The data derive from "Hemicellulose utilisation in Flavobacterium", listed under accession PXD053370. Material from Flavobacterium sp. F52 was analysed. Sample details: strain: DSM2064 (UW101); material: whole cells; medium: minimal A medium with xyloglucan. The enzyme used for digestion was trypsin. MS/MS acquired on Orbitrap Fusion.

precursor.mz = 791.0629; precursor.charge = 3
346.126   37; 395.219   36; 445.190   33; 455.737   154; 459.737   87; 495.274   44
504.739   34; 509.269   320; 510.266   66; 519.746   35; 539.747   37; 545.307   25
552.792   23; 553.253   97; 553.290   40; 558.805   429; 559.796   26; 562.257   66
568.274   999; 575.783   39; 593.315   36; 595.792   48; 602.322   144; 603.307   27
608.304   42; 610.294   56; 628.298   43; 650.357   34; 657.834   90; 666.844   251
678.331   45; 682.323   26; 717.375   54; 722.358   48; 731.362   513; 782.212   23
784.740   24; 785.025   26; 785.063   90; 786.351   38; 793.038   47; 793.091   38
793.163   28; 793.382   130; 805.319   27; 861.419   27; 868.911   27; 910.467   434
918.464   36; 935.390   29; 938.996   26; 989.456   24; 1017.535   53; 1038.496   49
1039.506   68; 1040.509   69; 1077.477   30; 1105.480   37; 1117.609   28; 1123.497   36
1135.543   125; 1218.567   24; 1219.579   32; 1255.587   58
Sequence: KRFEIDEVVSEEPYMTASIK (0.90)
PTMs: none | Molecular formula: C105H167N25O35S | Cleavages seen: 8 of 19 | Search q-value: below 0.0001 | Neutral mass: 2370.167 Da | Residues whose order the peaks leave open: K1-D6, P13-Y14, M15-K20
Interpreted peaks: 346.13 (SEE internal) | 395.22 (b6^2+) | 445.19 (VSEE internal) | 455.74 (y8^2+) | 459.74 (b7^2+) | 509.27 (b8^2+) | 558.81 (b9^2+) | 575.78 (y10-H2O^2+) | 593.32 (b10-H2O^2+) | 602.32 (b10^2+) | 628.30 (y11^2+) | 650.36 (y6) | 657.83 (b11-H2O^2+) | 666.84 (b11^2+) | 722.36 (b12-H2O^2+) | 731.36 (b12^2+) | 785.06 (parent-H2O^3+) | 861.42 (b14^2+) | 910.47 (y8) | 918.46 (b7) | 1017.54 (b8) | 1039.51 (y9) | 1040.51 (y9 isotope) | 1255.59 (y11)